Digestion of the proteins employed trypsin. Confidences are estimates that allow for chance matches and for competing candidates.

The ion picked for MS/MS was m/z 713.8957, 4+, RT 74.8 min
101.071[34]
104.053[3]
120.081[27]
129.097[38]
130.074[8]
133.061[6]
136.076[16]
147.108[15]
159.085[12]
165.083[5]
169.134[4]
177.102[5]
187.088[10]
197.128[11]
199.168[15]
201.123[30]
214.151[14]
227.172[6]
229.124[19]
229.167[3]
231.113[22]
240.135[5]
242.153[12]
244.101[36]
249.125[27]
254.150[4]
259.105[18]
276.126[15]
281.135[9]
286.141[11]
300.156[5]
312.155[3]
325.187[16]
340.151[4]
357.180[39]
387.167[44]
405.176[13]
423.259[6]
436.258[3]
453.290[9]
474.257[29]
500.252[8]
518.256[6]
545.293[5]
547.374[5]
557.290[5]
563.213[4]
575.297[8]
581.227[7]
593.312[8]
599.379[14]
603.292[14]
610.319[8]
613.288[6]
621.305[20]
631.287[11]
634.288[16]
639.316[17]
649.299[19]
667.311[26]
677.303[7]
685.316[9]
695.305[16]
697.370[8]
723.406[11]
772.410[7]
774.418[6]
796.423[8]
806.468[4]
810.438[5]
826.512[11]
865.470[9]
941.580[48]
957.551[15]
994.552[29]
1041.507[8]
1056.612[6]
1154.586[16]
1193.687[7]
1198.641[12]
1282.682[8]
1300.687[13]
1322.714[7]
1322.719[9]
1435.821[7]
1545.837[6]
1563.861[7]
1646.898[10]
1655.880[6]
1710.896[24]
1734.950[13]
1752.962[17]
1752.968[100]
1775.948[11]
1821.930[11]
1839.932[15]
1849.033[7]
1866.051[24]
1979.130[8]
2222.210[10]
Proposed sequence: EFQIIDQLLPNLKDEVMNIKPVQK (confidence 0.90)
Mods: none; Theoretical neutral mass: 2851.5518 Da; Matched intensity: 31%; Backbone bonds with an ion: 11 of 23; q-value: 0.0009; Order not fixed by the main ion series: E1-Q3, D6-Q7, P10-K13, D14-E15, N18-I19, K20-K24
Matched peaks: imm. Q = 101.071; imm. M = 104.053; imm. F = 120.081; a2 = 249.125; b2-H2O = 259.105; int. LPN = 325.187; b3-H2O = 387.167; b3 = 405.176; b4-H2O = 500.252; b4 = 518.256; y5 = 599.379; y7 = 826.512; y8 = 957.551; y9 = 1056.612; y11-H2O = 1282.682; y11 = 1300.687; y15-H2O = 1734.950; y15 = 1752.968; y16-NH3 = 1849.033; y16 = 1866.051; y17 = 1979.130; y19 = 2222.210
Probable co-eluting peptide: ADLEM[Oxidation]QIESLKEELAYLK/3 at m/z 713.70, with b3 = 300.156; y3 = 423.259; y11 = 1322.714; y13 = 1563.861; y14 = 1710.896; y15 = 1839.932